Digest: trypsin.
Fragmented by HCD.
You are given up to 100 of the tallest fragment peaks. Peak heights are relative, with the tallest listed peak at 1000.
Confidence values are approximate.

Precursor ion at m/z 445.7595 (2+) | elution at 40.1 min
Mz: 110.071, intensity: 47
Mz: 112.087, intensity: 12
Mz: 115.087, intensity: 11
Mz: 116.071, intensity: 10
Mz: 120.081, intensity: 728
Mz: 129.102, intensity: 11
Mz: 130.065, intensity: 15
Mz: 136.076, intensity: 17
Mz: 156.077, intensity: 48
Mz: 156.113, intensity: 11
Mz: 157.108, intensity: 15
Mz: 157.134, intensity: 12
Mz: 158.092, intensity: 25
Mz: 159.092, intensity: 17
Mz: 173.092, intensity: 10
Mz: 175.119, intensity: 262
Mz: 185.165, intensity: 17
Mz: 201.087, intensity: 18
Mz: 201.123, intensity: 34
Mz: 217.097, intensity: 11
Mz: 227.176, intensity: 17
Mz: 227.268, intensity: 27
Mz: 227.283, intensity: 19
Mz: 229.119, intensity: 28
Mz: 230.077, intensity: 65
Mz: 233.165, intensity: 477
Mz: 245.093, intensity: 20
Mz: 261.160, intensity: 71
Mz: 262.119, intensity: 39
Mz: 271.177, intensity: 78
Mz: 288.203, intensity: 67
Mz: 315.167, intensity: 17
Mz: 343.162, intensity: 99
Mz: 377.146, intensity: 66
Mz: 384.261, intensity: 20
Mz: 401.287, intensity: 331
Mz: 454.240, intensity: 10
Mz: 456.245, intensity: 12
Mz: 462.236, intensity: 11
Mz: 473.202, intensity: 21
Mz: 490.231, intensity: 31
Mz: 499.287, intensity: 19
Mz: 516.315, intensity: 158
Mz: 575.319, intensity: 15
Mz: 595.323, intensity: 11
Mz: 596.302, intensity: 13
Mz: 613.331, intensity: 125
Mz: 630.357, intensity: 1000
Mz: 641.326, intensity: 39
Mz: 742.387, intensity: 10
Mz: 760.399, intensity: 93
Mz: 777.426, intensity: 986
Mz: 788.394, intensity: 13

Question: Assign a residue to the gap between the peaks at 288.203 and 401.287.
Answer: The gap is 113.084, which matches leucine or isoleucine (L/I), residue mass 113.084.

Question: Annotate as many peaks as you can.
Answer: 175.119 y1; 288.203 y2; 401.287 y3; 516.315 y4; 630.357 y5; 777.426 y6; 261.160 b2; 490.231 b4; 157.108 y1-H2O; 158.092 y1-NH3; 271.177 y2-NH3; 384.261 y3-NH3; 499.287 y4-NH3; 613.331 y5-NH3; 760.399 y6-NH3; 473.202 b4-NH3; 233.165 a2; 462.236 a4; 201.123 internal-DL-CO; 227.176 internal-LL; 229.119 internal-DL; 230.077 internal-ND; 262.119 internal-FN; 343.162 internal-NDL; 377.146 internal-FND; 456.245 internal-NDLL; 112.087 imm. R-NH3; 120.081 imm. F

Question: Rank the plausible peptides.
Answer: IFNDLLR
How sure: 0.99
Competing matches: nothing close

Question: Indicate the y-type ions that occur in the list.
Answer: y1, y2, y3, y4, y5 and y6.

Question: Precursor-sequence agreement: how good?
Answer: The theoretical m/z is 445.7584, which gives an error of +2.6 ppm.